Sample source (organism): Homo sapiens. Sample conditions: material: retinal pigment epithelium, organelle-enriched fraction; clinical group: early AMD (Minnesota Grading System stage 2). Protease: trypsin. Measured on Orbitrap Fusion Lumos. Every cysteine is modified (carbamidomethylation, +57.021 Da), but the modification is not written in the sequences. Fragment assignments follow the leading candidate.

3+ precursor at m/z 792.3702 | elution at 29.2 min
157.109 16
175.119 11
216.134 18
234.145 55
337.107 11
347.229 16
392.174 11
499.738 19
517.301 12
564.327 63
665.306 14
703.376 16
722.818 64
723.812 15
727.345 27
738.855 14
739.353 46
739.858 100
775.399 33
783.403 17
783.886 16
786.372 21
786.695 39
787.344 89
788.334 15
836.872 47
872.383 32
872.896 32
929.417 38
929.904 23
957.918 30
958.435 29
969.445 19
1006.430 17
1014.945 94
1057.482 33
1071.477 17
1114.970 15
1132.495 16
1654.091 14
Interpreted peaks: y2 +SK = 234.145, y3 +L = 347.229, y7 = 703.376, b6 = 727.345, b8^2 +RD = 499.738, b11^2 +EMA = 665.306, b12^2 +D = 722.818, b13^2 +E = 787.344, b14^2 +V = 836.872, b15^2 +A = 872.383, b16^2 +N = 929.417, b17^2 +G = 957.918, b18^2 +N = 1014.945, b19^2 +L = 1071.477, y2-18 = 216.134, b18-17^2 = 1006.430, precursor-18^3 = 786.372, precursor-17^3 = 786.695
Proposed peptides:
#1 RQAQQDRDEMADEVANGNLSK [almost certain, 99%]
Chemical formula: C93H155N33O38S | Explained intensity: 54% | Cleavages seen: 11 of 20 | Protein: Myosin-14 (MYH14, Q7Z406) | Position in protein: 1721-1741 | Protein's organism: Homo sapiens | Neutral mass: 2374.089 Da